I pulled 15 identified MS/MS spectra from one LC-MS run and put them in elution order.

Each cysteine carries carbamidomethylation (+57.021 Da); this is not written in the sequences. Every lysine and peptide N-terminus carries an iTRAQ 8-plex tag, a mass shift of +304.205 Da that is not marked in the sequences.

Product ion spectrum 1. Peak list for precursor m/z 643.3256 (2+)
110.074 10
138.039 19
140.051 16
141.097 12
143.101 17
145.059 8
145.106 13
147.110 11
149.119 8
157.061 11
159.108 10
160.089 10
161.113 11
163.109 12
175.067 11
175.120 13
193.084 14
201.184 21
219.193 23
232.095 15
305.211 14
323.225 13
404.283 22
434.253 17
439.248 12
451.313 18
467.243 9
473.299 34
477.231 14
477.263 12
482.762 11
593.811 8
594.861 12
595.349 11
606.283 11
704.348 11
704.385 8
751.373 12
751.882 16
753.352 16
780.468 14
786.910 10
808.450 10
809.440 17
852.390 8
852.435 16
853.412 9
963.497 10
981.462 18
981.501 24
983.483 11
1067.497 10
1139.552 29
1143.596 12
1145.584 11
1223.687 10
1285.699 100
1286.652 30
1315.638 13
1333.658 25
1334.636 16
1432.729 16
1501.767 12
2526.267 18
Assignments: {"175.12": "y1", "606.28": "y6", "753.35": "y7", "852.44": "y8", "434.25": "b1", "809.44": "b4", "983.48": "b6", "305.21": "intact tag"}
Best match: EVFESSAGR (0.90)
Mods: only the fixed ones; Elemental formula: C48[13C]7H88N15[15N]O19; Bond coverage: 6 of 8; Observed mass: 1284.637 Da

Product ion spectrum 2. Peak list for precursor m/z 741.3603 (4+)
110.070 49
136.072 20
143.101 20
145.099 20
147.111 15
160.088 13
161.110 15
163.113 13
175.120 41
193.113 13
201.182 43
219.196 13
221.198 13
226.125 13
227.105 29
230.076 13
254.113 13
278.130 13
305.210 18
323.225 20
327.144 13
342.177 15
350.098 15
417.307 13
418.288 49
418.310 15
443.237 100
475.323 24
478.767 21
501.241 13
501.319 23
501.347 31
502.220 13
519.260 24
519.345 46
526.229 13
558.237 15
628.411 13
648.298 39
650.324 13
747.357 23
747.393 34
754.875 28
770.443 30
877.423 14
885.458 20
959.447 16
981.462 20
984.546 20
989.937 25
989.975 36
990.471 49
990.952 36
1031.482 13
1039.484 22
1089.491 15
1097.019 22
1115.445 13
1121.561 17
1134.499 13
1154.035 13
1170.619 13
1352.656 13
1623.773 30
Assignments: {"175.12": "y1", "519.26": "y4", "648.30": "y5", "747.36": "y6", "1352.66": "y12", "754.88": "y13++", "1623.77": "y14", "989.98": "y17++", "1039.48": "y18++", "1097.02": "y19++", "1154.04": "y20++", "519.35": "b2", "770.44": "b4", "885.46": "b5", "443.24": "b5++", "984.55": "b6", "501.24": "y4-H2O", "502.22": "y4-NH3", "981.46": "y17-NH3++", "628.41": "a3", "227.11": "int PE", "230.08": "int ND", "110.07": "H immonium", "990.47": "y17++ iso1"}
Best match: LTHNDVPEEDRYGNATVVENTER (0.99)
Mods: only the fixed ones; Elemental formula: C117[13C]7H196N37[15N]O46; Bond coverage: 12 of 22; Observed mass: 2961.412 Da

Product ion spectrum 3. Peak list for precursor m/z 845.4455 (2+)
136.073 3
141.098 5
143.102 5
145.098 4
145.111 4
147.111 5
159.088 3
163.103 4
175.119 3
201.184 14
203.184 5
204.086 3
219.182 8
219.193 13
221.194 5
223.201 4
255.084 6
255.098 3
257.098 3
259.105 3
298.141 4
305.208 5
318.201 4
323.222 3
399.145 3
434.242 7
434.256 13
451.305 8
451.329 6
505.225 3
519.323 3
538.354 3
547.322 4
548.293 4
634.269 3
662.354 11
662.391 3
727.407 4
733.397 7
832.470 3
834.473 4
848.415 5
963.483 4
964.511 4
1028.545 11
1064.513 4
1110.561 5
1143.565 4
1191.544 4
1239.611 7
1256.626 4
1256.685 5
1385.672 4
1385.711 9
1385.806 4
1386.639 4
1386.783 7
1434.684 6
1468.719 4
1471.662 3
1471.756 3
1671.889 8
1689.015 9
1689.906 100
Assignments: {"451.31": "y1", "1028.55": "y6", "1143.57": "y7", "1256.69": "y8", "434.26": "b1", "662.35": "b3", "733.40": "b4", "963.48": "b6", "1110.56": "b7", "1239.61": "b8", "1689.91": "prec", "305.21": "intact tag"}
Best match: ELDATEFEK (0.99)
Mods: only the fixed ones; Elemental formula: C61[13C]14H120N16[15N]2O25; Bond coverage: 7 of 8; Observed mass: 1688.876 Da

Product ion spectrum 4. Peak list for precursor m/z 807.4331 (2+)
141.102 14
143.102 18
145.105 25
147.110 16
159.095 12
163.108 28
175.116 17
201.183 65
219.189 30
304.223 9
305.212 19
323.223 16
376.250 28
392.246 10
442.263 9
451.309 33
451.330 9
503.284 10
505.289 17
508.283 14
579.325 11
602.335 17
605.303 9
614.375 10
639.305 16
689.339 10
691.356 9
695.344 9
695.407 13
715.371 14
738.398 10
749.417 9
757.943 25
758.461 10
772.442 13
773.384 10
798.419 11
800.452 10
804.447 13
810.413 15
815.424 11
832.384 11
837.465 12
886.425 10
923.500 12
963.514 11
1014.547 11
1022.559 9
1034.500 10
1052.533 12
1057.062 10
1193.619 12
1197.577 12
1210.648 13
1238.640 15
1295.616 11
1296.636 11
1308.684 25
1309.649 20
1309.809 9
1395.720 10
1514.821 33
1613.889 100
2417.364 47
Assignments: {"810.41": "y4", "923.50": "y5", "1238.64": "y7", "376.25": "b1", "505.29": "b2", "804.45": "b4", "1034.50": "b6", "798.42": "prec-H2O++", "305.21": "intact tag"}
Best match: AEWLDDEK (0.90)
Mods: only the fixed ones; Elemental formula: C58[13C]14H112N16[15N]2O23; Bond coverage: 5 of 7; Observed mass: 1612.852 Da

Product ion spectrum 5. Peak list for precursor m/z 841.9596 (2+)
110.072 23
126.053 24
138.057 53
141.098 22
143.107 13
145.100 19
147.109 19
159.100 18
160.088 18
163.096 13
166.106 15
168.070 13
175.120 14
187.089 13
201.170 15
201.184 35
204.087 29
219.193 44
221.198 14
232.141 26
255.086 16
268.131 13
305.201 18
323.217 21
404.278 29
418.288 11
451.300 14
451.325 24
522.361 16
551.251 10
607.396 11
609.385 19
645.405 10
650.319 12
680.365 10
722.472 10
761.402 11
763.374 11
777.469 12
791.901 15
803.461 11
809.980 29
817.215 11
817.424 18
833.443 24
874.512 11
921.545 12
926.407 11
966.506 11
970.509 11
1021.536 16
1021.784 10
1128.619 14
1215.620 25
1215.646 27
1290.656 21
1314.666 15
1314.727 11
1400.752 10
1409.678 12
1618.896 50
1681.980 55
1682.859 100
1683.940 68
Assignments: {"175.12": "y1", "232.14": "y2", "404.28": "b1", "921.55": "b6", "833.44": "prec-NH3++"}
Best match: VSM(+15.99)AVIGTISGDGR (0.90)
Mods: oxidation on M3; Elemental formula: C63[13C]7H123N20[15N]O24S; Bond coverage: 4 of 13; Observed mass: 1681.905 Da

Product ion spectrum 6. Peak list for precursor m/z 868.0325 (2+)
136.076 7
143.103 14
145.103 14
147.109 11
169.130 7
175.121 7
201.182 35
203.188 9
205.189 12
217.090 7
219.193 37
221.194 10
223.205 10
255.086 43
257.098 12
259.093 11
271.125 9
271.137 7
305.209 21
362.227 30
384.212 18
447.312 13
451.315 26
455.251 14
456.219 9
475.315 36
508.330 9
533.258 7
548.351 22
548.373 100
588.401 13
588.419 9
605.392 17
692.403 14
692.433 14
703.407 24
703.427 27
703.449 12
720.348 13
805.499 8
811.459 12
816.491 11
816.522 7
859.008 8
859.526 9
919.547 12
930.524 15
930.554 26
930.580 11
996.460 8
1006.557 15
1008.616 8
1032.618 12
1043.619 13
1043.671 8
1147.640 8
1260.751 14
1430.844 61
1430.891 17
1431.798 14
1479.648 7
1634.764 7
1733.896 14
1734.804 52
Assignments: {"451.32": "y1", "548.37": "y2", "605.39": "y3", "692.43": "y4", "805.50": "y5", "919.55": "y6", "1032.62": "y7", "1147.64": "y8", "1260.75": "y9", "475.32": "b2", "588.40": "b3", "703.43": "b4", "816.52": "b5", "930.55": "b6", "859.53": "prec-NH3++", "305.21": "intact tag"}
Best match: GLIDLNISGPK (0.99)
Mods: only the fixed ones; Elemental formula: C64[13C]14H135N19[15N]2O22; Bond coverage: 9 of 10; Observed mass: 1734.050 Da

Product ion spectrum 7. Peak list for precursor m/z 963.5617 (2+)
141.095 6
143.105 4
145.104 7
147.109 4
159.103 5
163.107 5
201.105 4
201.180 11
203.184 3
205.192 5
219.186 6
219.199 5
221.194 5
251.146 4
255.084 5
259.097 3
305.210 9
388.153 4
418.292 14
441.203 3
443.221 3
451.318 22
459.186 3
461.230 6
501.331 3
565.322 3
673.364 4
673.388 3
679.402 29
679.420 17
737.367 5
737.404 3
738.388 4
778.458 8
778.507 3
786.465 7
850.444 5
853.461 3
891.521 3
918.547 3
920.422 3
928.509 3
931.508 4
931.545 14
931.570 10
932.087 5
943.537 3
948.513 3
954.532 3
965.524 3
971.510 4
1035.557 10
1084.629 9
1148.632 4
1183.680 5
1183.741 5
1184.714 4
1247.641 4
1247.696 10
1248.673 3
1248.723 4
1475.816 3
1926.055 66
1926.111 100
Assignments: {"451.32": "y1", "679.42": "y3", "418.29": "b1", "565.32": "b2", "737.37": "b4", "1035.56": "b7", "1148.63": "b8", "1247.70": "b9", "1475.82": "b11", "501.33": "b2-CH4SO", "786.47": "b5-CH4SO", "1084.63": "b8-CH4SO", "954.53": "prec-H2O++", "1926.11": "prec", "305.21": "intact tag"}
Best match: LM(+15.99)GDLGQIVPMK (0.99)
Mods: oxidation on M2; Elemental formula: C71[13C]14H148N20[15N]2O23S2; Bond coverage: 7 of 11; Observed mass: 1925.109 Da

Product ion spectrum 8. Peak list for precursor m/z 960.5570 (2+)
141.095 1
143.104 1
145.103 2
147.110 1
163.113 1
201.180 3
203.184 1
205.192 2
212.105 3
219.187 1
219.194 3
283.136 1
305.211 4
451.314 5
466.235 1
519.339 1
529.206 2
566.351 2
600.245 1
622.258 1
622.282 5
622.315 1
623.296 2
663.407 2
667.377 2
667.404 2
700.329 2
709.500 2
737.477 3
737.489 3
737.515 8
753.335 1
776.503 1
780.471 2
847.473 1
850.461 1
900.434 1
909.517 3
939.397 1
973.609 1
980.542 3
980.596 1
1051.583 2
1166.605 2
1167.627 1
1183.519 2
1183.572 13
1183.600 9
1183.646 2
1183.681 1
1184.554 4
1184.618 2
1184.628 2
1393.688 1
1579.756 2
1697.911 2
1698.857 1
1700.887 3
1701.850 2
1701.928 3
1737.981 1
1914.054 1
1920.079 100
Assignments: {"466.24": "y4", "700.33": "y6", "1183.60": "y10", "737.52": "b1", "305.21": "intact tag"}
Best match: KPWSLSFSFGR (0.90)
Mods: only the fixed ones; Elemental formula: C77[13C]14H138N22[15N]2O21; Bond coverage: 3 of 10; Observed mass: 1919.099 Da

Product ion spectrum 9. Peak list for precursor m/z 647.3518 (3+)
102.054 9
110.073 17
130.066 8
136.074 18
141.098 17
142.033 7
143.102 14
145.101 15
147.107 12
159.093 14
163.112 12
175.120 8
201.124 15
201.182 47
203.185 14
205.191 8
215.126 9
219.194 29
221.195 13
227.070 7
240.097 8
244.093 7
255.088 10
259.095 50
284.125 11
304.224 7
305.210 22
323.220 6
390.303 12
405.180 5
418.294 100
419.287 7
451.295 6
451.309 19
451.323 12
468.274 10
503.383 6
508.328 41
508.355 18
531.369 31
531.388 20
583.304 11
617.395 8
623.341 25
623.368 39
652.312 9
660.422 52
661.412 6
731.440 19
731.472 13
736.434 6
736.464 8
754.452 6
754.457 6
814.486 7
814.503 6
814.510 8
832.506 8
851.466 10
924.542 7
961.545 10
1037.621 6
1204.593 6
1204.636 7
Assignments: {"451.32": "y1", "623.37": "y3", "736.46": "y4", "851.47": "y5", "418.29": "b1", "531.39": "b2", "660.42": "b3", "731.47": "b4", "832.51": "b5", "961.55": "b6", "1204.64": "b8", "814.50": "b5-H2O", "390.30": "a1", "503.38": "a2", "102.05": "E immonium"}
Best match: IIEATEQDIDGK (0.99)
Mods: only the fixed ones; Elemental formula: C70[13C]14H142N20[15N]2O29; Bond coverage: 10 of 11; Observed mass: 1939.034 Da

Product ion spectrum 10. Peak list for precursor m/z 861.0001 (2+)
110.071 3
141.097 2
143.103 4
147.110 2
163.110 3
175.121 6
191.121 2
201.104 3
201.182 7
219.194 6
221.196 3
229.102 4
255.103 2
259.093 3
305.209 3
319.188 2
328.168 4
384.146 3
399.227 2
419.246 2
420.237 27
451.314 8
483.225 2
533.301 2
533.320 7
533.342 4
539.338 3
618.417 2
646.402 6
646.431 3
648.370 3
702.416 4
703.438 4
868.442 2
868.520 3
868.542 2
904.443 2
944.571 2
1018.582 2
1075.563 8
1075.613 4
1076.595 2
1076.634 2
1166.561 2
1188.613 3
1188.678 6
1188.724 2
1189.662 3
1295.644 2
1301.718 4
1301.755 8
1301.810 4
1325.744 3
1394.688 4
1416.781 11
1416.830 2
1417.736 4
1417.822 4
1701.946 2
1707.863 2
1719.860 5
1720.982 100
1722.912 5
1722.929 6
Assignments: {"175.12": "y1", "648.37": "y5", "1018.58": "y8", "1188.68": "y10", "1301.76": "y11", "420.24": "b1", "533.32": "b2", "646.40": "b3", "703.44": "b4", "944.57": "b6", "618.42": "a3", "1720.98": "prec"}
Best match: DIIGLQEQVFVR (0.99)
Mods: only the fixed ones; Elemental formula: C71[13C]7H129N20[15N]O22; Bond coverage: 7 of 11; Observed mass: 1719.986 Da

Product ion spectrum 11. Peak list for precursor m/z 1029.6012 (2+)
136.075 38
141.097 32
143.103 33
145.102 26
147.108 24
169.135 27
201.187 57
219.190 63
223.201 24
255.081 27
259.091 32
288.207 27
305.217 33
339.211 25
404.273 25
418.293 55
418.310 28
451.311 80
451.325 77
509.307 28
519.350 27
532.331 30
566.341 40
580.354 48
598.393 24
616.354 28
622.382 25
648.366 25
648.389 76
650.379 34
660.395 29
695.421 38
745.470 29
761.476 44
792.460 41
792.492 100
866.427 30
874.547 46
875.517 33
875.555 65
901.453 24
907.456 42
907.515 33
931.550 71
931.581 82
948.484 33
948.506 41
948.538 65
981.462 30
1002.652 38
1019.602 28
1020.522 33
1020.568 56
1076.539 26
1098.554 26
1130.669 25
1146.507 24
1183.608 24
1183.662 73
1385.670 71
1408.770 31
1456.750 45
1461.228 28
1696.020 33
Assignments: {"451.31": "y1", "566.34": "y2", "875.56": "y5", "1408.77": "y10", "650.38": "b3", "1020.57": "b7", "1183.61": "b8", "648.39": "y3-NH3", "761.48": "y4-NH3", "509.31": "a2", "622.38": "a3", "136.08": "Y immonium"}
Best match: TMLGEALYPLVDK (0.90)
Mods: only the fixed ones; Elemental formula: C80[13C]14H156N20[15N]2O26S; Bond coverage: 5 of 12; Observed mass: 2057.188 Da

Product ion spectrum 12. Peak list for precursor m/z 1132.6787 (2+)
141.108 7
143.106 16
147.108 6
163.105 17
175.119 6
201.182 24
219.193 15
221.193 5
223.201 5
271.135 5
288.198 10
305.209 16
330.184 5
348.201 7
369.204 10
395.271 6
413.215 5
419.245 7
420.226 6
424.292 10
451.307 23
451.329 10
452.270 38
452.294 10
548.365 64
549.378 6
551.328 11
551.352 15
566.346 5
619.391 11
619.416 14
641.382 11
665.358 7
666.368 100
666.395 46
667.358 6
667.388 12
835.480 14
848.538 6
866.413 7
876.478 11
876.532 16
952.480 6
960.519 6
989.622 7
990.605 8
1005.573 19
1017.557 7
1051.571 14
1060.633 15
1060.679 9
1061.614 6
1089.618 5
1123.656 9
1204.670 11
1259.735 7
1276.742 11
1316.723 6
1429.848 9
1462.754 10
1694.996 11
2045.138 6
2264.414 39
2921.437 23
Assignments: {"548.37": "y2", "619.42": "y3", "835.48": "y5", "1005.57": "y7", "1204.67": "y9", "551.35": "b2", "666.37": "b3", "1060.63": "b7", "1259.74": "b9", "1429.85": "b11", "424.29": "a1", "1123.66": "prec-H2O++"}
Best match: FVDPLLAAQGLSEAPK (0.90)
Mods: only the fixed ones; Elemental formula: C90[13C]14H170N24[15N]2O29; Bond coverage: 7 of 15; Observed mass: 2263.343 Da

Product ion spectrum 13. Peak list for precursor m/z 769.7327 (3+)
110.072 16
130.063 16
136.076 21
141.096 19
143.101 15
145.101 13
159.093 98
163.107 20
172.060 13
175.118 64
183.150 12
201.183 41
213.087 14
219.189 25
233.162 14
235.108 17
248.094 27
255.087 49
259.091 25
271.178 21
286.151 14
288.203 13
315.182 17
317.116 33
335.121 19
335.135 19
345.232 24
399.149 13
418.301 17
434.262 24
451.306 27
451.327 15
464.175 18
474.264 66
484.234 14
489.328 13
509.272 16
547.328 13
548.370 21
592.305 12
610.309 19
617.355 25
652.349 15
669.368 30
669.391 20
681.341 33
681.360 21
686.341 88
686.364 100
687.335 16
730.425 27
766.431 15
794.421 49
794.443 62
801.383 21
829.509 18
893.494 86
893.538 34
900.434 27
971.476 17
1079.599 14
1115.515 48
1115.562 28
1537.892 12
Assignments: {"175.12": "y1", "288.20": "y2", "474.26": "y4", "686.34": "y6", "801.38": "y7", "900.43": "y8", "971.48": "y9", "1115.52": "y11", "509.27": "b2", "610.31": "b3", "681.36": "b4", "794.44": "b5", "893.49": "b6", "1079.60": "b7", "271.18": "y2-NH3", "286.15": "y5-H2O++", "592.31": "b3-H2O", "617.36": "b4-CH4SO", "829.51": "b6-CH4SO", "399.15": "int PDEG", "159.09": "W immonium"}
Best match: GM(+15.99)TALVWLGSAVDPDEGIR (0.99)
Mods: oxidation on M2; Elemental formula: C94[13C]7H163N26[15N]O32S; Bond coverage: 14 of 18; Observed mass: 2306.176 Da

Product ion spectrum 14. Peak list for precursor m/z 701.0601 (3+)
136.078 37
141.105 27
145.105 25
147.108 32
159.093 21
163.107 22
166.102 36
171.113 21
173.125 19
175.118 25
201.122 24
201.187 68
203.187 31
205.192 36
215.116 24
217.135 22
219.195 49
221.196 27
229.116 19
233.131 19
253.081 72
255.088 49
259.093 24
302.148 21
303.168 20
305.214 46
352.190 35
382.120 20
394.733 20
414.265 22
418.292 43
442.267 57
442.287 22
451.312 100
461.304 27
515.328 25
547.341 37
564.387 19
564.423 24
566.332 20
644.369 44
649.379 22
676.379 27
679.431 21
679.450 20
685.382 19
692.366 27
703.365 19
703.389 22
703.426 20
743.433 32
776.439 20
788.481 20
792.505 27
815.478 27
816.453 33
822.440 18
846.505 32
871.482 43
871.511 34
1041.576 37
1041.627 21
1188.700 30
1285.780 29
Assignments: {"175.12": "y1", "515.33": "y5", "644.37": "y6", "743.43": "y7", "871.51": "y9", "442.27": "b1", "703.39": "b3", "352.19": "b3++", "816.45": "b4", "215.12": "y2-NH3", "685.38": "b3-H2O"}
Best match: HFNIPFGLGAVELVAGR (0.99)
Mods: only the fixed ones; Elemental formula: C91[13C]7H153N26[15N]O24; Bond coverage: 8 of 16; Observed mass: 2100.158 Da

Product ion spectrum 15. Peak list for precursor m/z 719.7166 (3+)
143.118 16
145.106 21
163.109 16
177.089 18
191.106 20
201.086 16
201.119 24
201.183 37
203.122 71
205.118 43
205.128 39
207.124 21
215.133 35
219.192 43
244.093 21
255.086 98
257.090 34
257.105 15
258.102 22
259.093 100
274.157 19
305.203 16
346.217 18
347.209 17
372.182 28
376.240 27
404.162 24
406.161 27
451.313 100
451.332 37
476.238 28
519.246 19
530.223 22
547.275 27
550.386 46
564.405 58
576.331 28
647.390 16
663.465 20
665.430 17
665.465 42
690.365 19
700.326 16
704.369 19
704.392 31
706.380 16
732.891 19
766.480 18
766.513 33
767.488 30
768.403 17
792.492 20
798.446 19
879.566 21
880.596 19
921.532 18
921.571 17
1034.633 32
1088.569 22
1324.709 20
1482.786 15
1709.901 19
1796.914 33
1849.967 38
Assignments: {"177.09": "y2", "576.33": "b3", "704.39": "b4", "1088.57": "b8", "1324.71": "b10", "706.38": "b11++", "1482.79": "b12", "798.45": "b13++", "1709.90": "b14", "1796.91": "b15", "732.89": "b12-H2O++", "1849.97": "b16-H2O"}
Best match: AEAQIGVDVHSALNSALTG (0.99)
Mods: only the fixed ones; Elemental formula: C85[13C]7H153N26[15N]O32; Bond coverage: 10 of 18; Observed mass: 2156.128 Da

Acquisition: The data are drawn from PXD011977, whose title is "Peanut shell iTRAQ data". The origin of the sample is Arachis hypogaea. Recorded for this sample: run type: fraction series; material: shell; extract: high-pH reversed-phase peptide fraction; itraq channels: mixed treatment conditions. Digestion enzyme: trypsin. For these measurements the instrument was TripleTOF 5600.